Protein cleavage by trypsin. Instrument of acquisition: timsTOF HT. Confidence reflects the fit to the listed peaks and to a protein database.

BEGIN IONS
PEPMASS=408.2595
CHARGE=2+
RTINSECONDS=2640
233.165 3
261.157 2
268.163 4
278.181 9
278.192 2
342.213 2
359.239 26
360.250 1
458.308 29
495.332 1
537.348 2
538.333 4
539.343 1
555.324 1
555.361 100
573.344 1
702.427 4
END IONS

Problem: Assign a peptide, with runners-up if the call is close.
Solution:
1) LFPVALR (secure, 99%)

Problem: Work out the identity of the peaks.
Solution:
ion	m/z
a2	233.165
b2	261.157
int. PVA	268.163
y5++	278.181
y3-NH3	342.213
y3	359.239
y4	458.308
y5-NH3	538.333
y5	555.361
y6	702.427

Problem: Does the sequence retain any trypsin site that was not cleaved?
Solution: Zero.

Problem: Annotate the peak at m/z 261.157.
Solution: m/z 261.157 is due to b2, that is, the first 2 residues (LF), charge 1+.

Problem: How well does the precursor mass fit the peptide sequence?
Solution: m/z calculated: 408.2605. Resulting error: -2.5 ppm.